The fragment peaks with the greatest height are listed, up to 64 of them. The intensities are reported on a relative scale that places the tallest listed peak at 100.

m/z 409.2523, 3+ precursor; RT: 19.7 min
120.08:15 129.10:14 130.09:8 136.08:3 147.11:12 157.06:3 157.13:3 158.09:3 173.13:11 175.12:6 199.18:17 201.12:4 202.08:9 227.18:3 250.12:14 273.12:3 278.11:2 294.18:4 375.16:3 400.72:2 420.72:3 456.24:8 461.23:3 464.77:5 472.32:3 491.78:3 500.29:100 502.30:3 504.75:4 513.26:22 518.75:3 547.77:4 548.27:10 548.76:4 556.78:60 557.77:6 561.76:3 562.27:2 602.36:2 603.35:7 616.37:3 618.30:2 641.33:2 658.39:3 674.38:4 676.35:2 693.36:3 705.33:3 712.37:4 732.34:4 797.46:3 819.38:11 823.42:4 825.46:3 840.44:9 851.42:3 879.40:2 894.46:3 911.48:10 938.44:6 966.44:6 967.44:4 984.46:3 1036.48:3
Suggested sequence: LIANRGEIALR 0.98
Molecular formula: C53H96N18O15; Mass error: +3.9 ppm; Explained intensity: 29%; Cleavages seen: 5 of 10; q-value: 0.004; Precursor neutral mass: 1224.735 Da
Fragment annotation: 500.29 = y9++ | 199.18 = a2 | 175.12 = y1 | 464.77 = y8++ | 158.09 = y1-NH3 | 658.39 = y6 | 491.78 = y9-NH3++ | 472.32 = y4 | 797.46 = y7-NH3 | 227.18 = b2

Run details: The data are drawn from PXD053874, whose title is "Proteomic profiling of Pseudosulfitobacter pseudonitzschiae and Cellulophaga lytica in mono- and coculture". Species listed for the study: Cellulophaga lytica and Pseudosulfitobacter pseudonitzschiae. Recorded for this sample: material: cells from agar colonies; medium: RMAR agar (1.2% agar). Digestion: trypsin. MS instrument: Orbitrap Exploris 480 | fragmentation: HCD.